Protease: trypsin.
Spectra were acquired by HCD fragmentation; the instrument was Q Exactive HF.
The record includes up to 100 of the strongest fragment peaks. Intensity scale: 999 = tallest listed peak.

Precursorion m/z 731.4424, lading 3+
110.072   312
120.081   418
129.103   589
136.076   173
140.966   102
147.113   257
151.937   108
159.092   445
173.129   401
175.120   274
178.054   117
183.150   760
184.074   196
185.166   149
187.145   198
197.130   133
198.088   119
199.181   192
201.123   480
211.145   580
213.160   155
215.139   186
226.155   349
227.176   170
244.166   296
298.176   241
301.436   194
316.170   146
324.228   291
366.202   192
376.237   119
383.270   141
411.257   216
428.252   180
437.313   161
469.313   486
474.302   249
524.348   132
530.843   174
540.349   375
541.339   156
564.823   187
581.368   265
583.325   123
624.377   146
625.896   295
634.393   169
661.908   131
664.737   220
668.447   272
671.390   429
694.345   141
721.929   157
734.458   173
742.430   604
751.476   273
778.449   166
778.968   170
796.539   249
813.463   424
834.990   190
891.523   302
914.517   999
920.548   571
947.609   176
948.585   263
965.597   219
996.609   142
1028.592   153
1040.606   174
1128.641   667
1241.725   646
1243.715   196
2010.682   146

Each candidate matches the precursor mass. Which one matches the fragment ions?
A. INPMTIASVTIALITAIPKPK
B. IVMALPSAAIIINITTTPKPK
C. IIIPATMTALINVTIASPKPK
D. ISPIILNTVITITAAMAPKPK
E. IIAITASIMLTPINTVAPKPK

Choice D (ISPIILNTVITITAAMAPKPK). b and y ions matched in the spectrum: 3 for A, 4 for B, 5 for C, 20 for D and 6 for E.

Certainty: 99%
Annotated peaks:
m/z 914.52: y9
m/z 183.15: internal-PI-28
m/z 1128.64: y11
m/z 1241.73: y12
m/z 742.43: y7
m/z 129.10: y1-18
m/z 211.15: internal-PI
m/z 469.31: y4
m/z 201.12: b2
m/z 671.39: y6
m/z 813.46: y8
m/z 173.13: a2
m/z 540.35: y5
m/z 226.16: y2-18
m/z 891.52: y17^2
m/z 244.17: y2
m/z 324.23: internal-PII
m/z 751.48: b7
m/z 147.11: y1
m/z 298.18: b3
m/z 664.74: y19^3
m/z 411.26: b4
m/z 187.15: internal-IT-28
m/z 199.18: internal-II-28
m/z 834.99: y16^2
m/z 564.82: y11^2
m/z 215.14: internal-IT
m/z 428.25: internal-LNTV
m/z 227.18: internal-II
m/z 778.45: y15^2
m/z 437.31: internal-PIIL
m/z 213.16: internal-VI
m/z 185.17: internal-VI-28
m/z 996.61: y19^2
m/z 197.13: internal-IT-18
m/z 524.35: b5